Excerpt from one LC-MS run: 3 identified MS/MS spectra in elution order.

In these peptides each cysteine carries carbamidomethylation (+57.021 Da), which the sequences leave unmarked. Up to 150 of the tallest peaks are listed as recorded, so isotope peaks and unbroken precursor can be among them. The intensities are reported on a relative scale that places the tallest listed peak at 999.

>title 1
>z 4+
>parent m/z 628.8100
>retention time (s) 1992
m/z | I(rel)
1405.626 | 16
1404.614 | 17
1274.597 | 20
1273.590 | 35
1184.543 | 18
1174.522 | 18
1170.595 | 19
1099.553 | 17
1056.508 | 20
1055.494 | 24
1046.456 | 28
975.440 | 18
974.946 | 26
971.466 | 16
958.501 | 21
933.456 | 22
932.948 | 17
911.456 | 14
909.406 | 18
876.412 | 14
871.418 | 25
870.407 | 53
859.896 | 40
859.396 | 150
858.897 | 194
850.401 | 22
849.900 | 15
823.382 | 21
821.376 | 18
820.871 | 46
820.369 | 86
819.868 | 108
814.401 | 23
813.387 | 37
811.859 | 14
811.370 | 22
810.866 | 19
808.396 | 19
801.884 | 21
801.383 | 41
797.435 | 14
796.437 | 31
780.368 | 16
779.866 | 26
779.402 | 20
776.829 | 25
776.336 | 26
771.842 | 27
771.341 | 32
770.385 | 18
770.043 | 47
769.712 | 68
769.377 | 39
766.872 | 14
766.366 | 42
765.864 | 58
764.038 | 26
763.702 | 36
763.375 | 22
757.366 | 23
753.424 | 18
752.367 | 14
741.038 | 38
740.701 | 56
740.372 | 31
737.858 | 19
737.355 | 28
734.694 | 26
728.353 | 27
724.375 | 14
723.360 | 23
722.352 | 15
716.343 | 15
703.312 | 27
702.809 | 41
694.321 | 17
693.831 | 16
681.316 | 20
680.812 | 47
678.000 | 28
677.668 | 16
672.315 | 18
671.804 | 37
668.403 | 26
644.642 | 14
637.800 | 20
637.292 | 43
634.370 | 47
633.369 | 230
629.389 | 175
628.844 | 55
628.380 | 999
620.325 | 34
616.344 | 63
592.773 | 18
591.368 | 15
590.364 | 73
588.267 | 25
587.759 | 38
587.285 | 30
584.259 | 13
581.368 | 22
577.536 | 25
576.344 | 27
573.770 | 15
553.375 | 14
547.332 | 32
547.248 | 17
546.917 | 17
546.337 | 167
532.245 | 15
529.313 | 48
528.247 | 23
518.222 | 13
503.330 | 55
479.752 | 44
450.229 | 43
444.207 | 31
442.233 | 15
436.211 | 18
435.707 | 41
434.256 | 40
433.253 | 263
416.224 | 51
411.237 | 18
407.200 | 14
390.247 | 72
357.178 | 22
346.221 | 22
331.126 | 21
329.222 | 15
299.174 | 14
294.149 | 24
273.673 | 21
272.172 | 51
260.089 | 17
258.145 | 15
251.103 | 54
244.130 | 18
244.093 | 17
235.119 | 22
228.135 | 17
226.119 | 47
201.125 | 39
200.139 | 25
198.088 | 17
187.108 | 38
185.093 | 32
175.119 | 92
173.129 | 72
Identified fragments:
int(SL-CO): 173.129
y1: 175.119
int(VS): 187.108
b3-H2O: 198.088
int(AK): 200.139
int(SL): 201.125
int(QV): 228.135
int(GAD): 244.093
int(YS): 251.103
int(SLG): 258.145
int(SGD): 260.089
y4^2+: 273.673
b4: 331.126
y2: 346.221
int(LGAD): 357.178
y3-NH3: 416.224
y3: 433.253
y3 13C: 434.256
y4-NH3: 529.313
y4: 546.337
b11^2+: 587.759
y5-NH3: 616.344
y11^2+: 620.325
y5: 633.369
y5 13C: 634.370
b12^2+: 637.292
b12^2+ 13C: 637.800
b13-H2O^2+: 671.804
b13^2+: 680.812
b13^2+ 13C: 681.316
b14-H2O^2+: 728.353
b14^2+: 737.355
b14^2+ 13C: 737.858
b15^2+: 765.864
b15^2+ 13C: 766.366
b15^2+ 13C2: 766.872
y6-NH3: 779.402
y6: 796.437
y6 13C: 797.435
b16^2+: 801.383
b16^2+ 13C: 801.884
y22^3+: 814.401
b17-H2O^2+: 849.900
b17-H2O^2+ 13C: 850.401
b17^2+: 858.897
b17^2+ 13C: 859.396
b17^2+ 13C2: 859.896
y7: 911.456
b19-H2O^2+: 974.946
b19-H2O^2+ 13C: 975.440
b10: 1046.456
b11: 1174.522
b12: 1273.590
b12 13C: 1274.597
Putative peptide: ASGDTDAKYHQVSLGADYSLSK(carb)R
Confidence: 90%
Mods: carbamylation on K22
Share of listed intensity explained: 40%
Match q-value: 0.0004

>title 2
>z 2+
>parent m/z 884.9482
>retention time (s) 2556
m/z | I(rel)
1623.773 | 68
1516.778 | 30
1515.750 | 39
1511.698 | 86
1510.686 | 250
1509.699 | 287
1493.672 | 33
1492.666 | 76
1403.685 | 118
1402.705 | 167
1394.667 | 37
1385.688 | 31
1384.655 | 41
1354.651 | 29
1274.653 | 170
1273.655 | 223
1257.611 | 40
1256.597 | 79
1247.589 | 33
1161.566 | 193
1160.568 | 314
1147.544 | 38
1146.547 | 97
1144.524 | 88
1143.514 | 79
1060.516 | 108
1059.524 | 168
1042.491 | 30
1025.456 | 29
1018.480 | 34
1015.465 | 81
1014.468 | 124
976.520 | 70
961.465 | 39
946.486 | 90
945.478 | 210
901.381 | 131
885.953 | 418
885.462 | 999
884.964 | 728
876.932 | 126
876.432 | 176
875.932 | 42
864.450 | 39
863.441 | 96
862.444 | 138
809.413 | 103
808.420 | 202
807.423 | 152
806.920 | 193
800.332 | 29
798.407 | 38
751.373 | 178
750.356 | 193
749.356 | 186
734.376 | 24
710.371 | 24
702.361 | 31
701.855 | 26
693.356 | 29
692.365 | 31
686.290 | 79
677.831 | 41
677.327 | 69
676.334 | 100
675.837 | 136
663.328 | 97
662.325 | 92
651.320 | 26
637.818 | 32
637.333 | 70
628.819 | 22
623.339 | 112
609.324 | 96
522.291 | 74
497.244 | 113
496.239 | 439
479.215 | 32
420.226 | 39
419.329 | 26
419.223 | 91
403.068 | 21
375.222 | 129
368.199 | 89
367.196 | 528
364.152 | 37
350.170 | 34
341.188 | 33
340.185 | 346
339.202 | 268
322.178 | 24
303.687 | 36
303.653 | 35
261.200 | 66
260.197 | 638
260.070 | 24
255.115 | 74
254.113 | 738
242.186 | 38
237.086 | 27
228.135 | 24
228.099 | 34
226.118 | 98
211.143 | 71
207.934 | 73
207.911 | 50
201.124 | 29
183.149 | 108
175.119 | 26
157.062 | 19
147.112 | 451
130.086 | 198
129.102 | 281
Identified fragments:
y1-H2O: 129.102
y1-NH3: 130.086
y1: 147.112
b1: 157.062
int(PL-CO): 183.149
int(PL): 211.143
a2: 226.118
b2-NH3: 237.086
y2-H2O: 242.186
b2: 254.113
b2 13C: 255.115
y2: 260.197
y2 13C: 261.200
int(PLE-H2O): 322.178
a3: 339.202
int(PLE): 340.185
int(PLE) 13C: 341.188
b3-NH3: 350.170
int(TFD): 364.152
b3: 367.196
b3 13C: 368.199
y3: 375.222
b4-NH3: 479.215
b4: 496.239
b4 13C: 497.244
y4: 522.291
b5: 609.324
y5: 623.339
y11-NH3^2+: 628.819
y11^2+: 637.333
b6-H2O: 692.365
y12^2+: 701.855
y12^2+ 13C: 702.361
b6: 710.371
y6-NH3: 734.376
y14-NH3^2+: 798.407
y14^2+: 806.920
y14^2+ 13C: 807.423
y7: 808.420
p-H2O^2+: 875.932
p-NH3^2+: 876.432
p-NH3^2+ 13C: 876.932
y8: 945.478
y8 13C: 946.486
b8: 961.465
y9-NH3: 1042.491
y9: 1059.524
b10: 1146.547
b10 13C: 1147.544
y10: 1160.568
y10 13C: 1161.566
b11: 1247.589
y11: 1273.655
y11 13C: 1274.653
b12: 1394.667
y12: 1402.705
b13-NH3: 1492.666
b13-NH3 13C: 1493.672
b13: 1509.699
Putative peptide: (fo)-QPLELTNHGQTFDIK
Confidence: 90%
Mods: formylation on the N-terminus
Share of listed intensity explained: 59%
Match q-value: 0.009

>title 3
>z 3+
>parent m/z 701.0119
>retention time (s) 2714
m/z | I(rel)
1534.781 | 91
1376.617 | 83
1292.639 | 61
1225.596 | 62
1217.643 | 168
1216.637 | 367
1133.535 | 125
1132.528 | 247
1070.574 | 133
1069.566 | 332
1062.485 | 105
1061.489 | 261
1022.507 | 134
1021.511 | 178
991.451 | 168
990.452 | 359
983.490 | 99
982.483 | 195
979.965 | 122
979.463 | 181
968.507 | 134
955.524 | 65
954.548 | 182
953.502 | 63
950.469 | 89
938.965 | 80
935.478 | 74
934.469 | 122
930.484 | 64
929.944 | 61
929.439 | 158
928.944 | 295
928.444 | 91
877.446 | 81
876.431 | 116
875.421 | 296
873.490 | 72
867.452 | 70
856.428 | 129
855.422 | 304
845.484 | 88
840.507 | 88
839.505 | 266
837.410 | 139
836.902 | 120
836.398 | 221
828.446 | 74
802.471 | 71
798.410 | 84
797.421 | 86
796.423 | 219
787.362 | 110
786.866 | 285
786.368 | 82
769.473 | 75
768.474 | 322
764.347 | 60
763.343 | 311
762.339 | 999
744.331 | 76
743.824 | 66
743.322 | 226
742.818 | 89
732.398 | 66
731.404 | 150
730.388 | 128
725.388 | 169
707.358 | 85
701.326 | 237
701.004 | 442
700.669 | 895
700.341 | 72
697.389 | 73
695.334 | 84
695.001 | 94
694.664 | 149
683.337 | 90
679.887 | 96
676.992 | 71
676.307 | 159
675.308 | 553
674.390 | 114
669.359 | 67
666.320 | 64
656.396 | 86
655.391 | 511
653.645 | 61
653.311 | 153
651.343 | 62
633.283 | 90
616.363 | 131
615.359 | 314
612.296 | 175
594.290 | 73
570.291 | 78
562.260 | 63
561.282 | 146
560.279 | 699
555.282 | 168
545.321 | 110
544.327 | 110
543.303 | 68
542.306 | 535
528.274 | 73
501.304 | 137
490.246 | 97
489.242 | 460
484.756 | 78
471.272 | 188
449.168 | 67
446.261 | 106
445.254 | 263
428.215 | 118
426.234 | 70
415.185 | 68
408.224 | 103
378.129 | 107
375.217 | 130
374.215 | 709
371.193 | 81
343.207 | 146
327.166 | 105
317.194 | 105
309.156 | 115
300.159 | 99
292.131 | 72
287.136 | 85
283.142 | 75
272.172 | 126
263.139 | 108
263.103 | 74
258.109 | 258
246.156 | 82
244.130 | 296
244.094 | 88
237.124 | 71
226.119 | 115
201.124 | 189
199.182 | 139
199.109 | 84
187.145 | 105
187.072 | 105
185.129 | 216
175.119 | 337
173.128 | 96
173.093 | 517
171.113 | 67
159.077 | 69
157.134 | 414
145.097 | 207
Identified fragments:
y1: 175.119
int(APG): 226.119
int(ADG): 244.094
y2: 246.156
int(AAD): 258.109
y3: 317.194
int(PGAT): 327.166
int(AADL): 371.193
y4: 374.215
y4 13C: 375.217
int(PGATV): 426.234
y5: 489.242
y5 13C: 490.246
int(PGATVE): 555.282
y6: 560.279
y6 13C: 561.282
y7: 675.308
y7 13C: 676.307
y8: 762.339
y8 13C: 763.343
y8 13C2: 764.347
y18-NH3^2+: 836.398
y18-NH3^2+ 13C: 836.902
y18-NH3^2+ 13C2: 837.410
y9: 875.421
y9 13C: 876.431
b11: 968.507
y10: 990.452
y10 13C: 991.451
y11: 1061.489
y11 13C: 1062.485
y12: 1132.528
y12 13C: 1133.535
Putative peptide: SVAPGATVEGVAADLSDADGAAR as its M+1 isotope
Confidence: 98%
Mods: none
Share of listed intensity explained: 32%
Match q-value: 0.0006

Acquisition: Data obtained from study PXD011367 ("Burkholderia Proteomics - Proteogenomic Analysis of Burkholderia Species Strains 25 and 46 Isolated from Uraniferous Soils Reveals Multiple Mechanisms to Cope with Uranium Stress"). Organism: Burkholderia sp. H5.7(2011). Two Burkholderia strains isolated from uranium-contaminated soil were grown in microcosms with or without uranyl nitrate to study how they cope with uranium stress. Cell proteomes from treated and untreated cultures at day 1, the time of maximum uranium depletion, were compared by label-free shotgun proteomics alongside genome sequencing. The sample: strain: SRS-46; genome: SAMN08567954; material: cells; treatment: untreated (no uranium); dose: 0 µM uranium; time: 1 day; medium: 4 M medium with 0.04% yeast extract. Protease for the digest: trypsin. Instrument used: Q Exactive.